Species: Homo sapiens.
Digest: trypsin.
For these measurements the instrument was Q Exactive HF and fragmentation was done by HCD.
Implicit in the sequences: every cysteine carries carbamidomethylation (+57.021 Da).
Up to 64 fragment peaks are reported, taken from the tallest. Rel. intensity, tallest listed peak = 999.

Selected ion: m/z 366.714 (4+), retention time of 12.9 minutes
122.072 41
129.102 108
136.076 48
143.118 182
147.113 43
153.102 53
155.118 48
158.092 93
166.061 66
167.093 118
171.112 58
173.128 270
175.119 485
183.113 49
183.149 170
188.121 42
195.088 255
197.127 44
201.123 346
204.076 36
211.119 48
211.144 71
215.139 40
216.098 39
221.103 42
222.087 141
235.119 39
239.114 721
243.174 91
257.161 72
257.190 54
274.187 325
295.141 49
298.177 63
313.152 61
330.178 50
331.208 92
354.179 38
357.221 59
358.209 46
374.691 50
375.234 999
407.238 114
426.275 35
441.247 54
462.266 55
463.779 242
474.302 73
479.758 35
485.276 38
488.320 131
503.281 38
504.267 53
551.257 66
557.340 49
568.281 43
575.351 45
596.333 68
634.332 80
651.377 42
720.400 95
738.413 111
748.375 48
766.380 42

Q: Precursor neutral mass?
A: 1462.827 Da, i.e. (m/z − 1.00728) × 4.

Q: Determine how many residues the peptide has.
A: Residue count: 13.

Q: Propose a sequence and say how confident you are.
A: THPSQKPLSITVR
Posterior probability: 99%
Not ruled out: none

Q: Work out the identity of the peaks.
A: 175.119 y1 +R | 274.187 y2 +V | 375.234 y3 +T | 188.121 y3^2+ | 488.320 y4 +I | 575.351 y5 +S | 239.114 b2 +TH | 551.257 b5 +PSQ | 158.092 y1-17 | 257.161 y2-17 | 357.221 y3-18 | 358.209 y3-17 | 557.340 y5-18 | 221.103 b2-18 | 479.758 b9-18^2+ | 211.119 a2 | 173.128 int LS-28 | 183.113 int LS-18 | 183.149 int PL-28 | 197.127 int IT-18 | 201.123 int LS | 211.144 int PL | 215.139 int IT | 216.098 int SQ | 235.119 int HP | 295.141 int PSQ-18 | 298.177 int PLS | 313.152 int PSQ | 441.247 int PSQK | 651.377 int PSQKPL

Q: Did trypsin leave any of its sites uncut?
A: No missed sites.